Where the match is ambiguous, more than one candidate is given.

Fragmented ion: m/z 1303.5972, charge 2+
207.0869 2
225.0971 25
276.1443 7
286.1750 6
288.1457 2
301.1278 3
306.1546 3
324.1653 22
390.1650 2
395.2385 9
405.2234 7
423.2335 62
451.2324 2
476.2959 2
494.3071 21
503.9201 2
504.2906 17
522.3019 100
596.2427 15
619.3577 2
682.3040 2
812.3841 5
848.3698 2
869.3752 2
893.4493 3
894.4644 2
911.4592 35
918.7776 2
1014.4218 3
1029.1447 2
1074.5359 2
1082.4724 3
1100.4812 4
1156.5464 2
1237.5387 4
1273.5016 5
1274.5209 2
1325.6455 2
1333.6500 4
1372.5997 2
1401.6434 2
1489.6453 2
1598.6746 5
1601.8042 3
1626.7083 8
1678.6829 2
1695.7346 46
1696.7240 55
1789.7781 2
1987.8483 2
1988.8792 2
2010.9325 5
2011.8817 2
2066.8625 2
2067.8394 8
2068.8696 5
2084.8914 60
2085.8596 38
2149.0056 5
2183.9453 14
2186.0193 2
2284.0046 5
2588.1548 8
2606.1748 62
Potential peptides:
* HSVVVPYEPPEVGSDCTTIHYNY (99%)
Modifications: none; Formula: C117H168N28O38S; Mass error: +0.1 ppm; Explained intensity: 82%; Bond coverage: 12 of 22; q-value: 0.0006; Protein match: Cellular tumor antigen p53 (TP53, P04637); Protein positions: 214-236; Order taken from the database: H1-S2, Y7-E8, P10-E11, G13-D15, T17-I19, H20-Y23
Interpreted peaks: 522.3019 [b5]; 2606.1748 [prec]; 423.2335 [b4]; 2084.8914 [y18]; 1696.7240 [b16 13C]; 1695.7346 [b16]; 911.4592 [b8]; 225.0971 [b2]; 324.1653 [b3]; 494.3071 [a5]; 504.2906 [b5-H2O]; 596.2427 [y4]; 2183.9453 [y19]; 395.2385 [a4]; 2067.8394 [y18-NH3]; 405.2234 [b4-H2O]; 286.1750 [internal SVV]; 1273.5016 [y11]; 1598.6746 [y14]; 2010.9325 [b19]; 1014.4218 [y8]; 306.1546 [b3-H2O]; 893.4493 [b8-H2O]; 301.1278 [internal HY]; 1987.8483 [y17]; 1678.6829 [y15-NH3]; 390.1650 [internal PYE]; 619.3577 [b6]; 1372.5997 [y12]; 848.3698 [y15 2+]; 2066.8625 [y18-H2O]; 207.0869 [b2-H2O]

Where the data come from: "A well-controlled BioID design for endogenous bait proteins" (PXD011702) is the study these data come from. Organism of origin: Homo sapiens. Protease for the digest: trypsin. Spectrometer: Q Exactive. Processing: isotope clusters collapsed and converted to charge 1; other peaks left as measured.